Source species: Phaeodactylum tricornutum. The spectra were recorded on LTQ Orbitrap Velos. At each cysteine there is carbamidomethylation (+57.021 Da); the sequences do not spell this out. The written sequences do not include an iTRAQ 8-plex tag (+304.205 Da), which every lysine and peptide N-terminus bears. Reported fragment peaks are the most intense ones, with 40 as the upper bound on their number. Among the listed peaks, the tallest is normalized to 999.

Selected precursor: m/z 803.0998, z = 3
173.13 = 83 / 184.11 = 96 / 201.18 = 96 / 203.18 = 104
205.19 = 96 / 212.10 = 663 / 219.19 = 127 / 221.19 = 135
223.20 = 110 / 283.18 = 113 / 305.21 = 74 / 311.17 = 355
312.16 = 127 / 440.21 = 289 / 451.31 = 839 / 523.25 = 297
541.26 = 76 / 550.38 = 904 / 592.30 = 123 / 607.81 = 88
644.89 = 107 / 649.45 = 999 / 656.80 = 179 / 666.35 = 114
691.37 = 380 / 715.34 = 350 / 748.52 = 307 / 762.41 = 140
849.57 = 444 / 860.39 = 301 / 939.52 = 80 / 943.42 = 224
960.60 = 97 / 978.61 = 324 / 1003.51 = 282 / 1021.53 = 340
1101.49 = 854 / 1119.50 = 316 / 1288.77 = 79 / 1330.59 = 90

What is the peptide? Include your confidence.
AM(ox)S(ph)VATGTPNVETVVVK
Probability: 0.99

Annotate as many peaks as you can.
y(1) = 451.31, y(2) = 550.38, y(3) = 649.45, y(4) = 748.52, y(5) = 849.57, y(6) = 978.61, y(9) = 1288.77, y(9)²⁺ = 644.89, b(5) = 860.39, b(8) = 1119.50, b(10) = 1330.59, y(6)-H2O = 960.60, b(3)-H3PO4 = 592.30, b(4)-H3PO4 = 691.37, b(5)-H3PO4 = 762.41, b(6)-H2O = 943.42, b(8)-H3PO4 = 1021.53, b(8)-H2O = 1101.49, int(PN-CO) = 184.11, int(PN) = 212.10, int(PNV) = 311.17, int(PNVE) = 440.21, int(PNVET) = 541.26